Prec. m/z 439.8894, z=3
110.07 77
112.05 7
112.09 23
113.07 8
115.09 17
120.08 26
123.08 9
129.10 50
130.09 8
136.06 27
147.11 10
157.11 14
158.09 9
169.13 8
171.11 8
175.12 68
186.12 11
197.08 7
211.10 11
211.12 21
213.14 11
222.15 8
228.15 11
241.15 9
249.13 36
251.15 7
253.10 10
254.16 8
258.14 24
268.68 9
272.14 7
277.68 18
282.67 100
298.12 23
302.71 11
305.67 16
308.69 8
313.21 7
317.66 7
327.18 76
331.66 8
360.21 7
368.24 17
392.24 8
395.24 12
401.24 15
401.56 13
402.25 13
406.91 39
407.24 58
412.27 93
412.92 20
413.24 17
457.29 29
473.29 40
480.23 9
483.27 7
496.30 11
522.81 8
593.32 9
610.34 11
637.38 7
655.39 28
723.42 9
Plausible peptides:
  RRS(ph)DLHALNR (99%)
PTMs: phosphorylation on S3
Calculated mass: 1316.6463 Da
Explained intensity: 28%
Cleavages seen: 6 of 9
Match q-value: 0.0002
Source protein: Kinesin (NCU00927, Q7SFC0)
Observed mass: 1316.646 Da
Stretches of unproven order: S3-D4, L8-N9
Labelled peaks:
immonium H 110.07
immonium R-NH3 112.09
b2++ 157.11
y1-NH3 158.09
y1 175.12
b4-H3PO4++ 249.13
y2-NH3 272.14
b4++ 298.12
y5++ 305.67
b2 313.21
y3 402.25
y4 473.29
y5-NH3 593.32
y5 610.34
y6 723.42

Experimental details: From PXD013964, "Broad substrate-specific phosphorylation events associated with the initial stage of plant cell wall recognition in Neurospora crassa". Organism of origin: Neurospora crassa. The sample: strain: FGSC 2489; genotype: wild type; medium: Vogel's salts, pre-grown on 2% sucrose; treatment: D-glucose; dose: 2 mM; time: 2 minute; extract: IMAC phosphopeptide enrichment. Digest: trypsin. The measurements were made on Q Exactive.